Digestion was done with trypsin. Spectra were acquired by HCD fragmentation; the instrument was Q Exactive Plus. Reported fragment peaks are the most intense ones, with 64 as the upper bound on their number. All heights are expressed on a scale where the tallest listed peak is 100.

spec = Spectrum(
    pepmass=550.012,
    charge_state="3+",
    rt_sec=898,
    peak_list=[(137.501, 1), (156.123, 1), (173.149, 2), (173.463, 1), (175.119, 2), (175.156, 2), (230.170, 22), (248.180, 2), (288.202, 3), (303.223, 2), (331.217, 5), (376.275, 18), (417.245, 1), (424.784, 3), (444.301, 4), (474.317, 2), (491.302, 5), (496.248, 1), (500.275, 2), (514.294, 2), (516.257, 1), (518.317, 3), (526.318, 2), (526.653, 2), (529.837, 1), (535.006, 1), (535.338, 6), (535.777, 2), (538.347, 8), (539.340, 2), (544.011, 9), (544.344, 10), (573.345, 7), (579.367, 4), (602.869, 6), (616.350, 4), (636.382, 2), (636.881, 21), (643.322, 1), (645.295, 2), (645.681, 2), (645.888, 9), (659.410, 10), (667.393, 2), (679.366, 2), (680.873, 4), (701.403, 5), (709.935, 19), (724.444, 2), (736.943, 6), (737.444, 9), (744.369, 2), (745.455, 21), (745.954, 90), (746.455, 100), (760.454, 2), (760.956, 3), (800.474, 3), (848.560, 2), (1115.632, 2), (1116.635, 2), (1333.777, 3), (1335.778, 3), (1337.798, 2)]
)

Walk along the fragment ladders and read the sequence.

With a charge of 3+, the precursor at m/z 550.012 amounts to 1647.014 Da as a neutral molecule.

The y series is read from the C-terminus and starts from water plus a proton (19.018):
y1 376.275: +357.257 = K(+229.16)
y2 491.302: +115.027 = D
y3 848.560: +357.258 = K(+229.16)
Final y -> MH+: 799.46 = a stretch of undetermined residues

Take a proton (1.007) as the start and read the b series from the N-terminus:
b1 331.217: +330.210 = T with the terminal +229.16
b2 444.301: +113.084 = L/I
b3 573.345: +129.044 = E
b4 701.403: +128.058 = Q
b5 800.474: +99.071 = V
Last b ion to MH+ minus water: 829.54 = a stretch of undetermined residues

Sequence matched: (+229.16)-TLEQVK(+229.16)DK(+229.16) (theoretical mass 1647.018 Da). Caveat: nothing in these steps tells L from I.

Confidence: 99%
Explained peaks: 230.17 (whole tag) | 303.22 (a1) | 331.22 (b1) | 376.28 (y1) | 424.78 (y3²⁺) | 444.30 (b2) | 474.32 (y4²⁺) | 491.30 (y2) | 529.84 (y5-NH3²⁺) | 538.35 (y5²⁺) | 544.01 (prec-H2O³⁺) | 544.34 (prec-H2O³⁺+i) | 573.35 (b3) | 579.37 (b6²⁺) | 602.87 (y6²⁺) | 636.88 (b7²⁺) | 659.41 (y7²⁺) | 701.40 (b4) | 800.47 (b5) | 848.56 (y3)